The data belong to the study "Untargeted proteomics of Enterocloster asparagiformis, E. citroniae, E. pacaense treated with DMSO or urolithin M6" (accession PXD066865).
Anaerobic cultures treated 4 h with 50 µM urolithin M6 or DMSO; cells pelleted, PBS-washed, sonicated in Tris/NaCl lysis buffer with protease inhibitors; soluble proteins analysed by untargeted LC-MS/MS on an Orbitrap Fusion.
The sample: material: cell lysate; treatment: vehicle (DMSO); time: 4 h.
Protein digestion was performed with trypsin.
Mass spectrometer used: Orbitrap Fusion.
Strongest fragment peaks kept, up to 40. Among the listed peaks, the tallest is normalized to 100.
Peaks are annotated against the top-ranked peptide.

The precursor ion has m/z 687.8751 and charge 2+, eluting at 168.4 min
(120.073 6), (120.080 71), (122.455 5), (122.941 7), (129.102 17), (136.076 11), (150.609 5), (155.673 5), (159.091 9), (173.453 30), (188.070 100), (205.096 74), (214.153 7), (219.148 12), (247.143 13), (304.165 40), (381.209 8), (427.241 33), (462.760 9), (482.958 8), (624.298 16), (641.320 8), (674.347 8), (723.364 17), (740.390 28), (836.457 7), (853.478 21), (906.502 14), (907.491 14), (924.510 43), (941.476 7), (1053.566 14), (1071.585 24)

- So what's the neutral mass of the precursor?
  From (m/z − 1.00728) × 2 we get 1373.736 Da.

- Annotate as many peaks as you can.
  205.096 [y1 +W], 304.165 [y2 +V], 641.320 [b7], 740.390 [b8 +V], 853.478 [b9 +L], 924.510 [b10 +A], 1071.585 [b11 +F], 381.209 [b4-NH3], 624.298 [b7-NH3], 723.364 [b8-NH3], 836.457 [b9-NH3], 906.502 [b10-H2O], 907.491 [b10-NH3], 1053.566 [b11-H2O], 214.153 [a2], 219.148 [int FV-CO], 247.143 [int FV], 120.080 [imm. F], 159.091 [imm. W]

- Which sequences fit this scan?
  - QLGVGGEVLAFVW (99%)

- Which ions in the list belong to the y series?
  y1 and y2.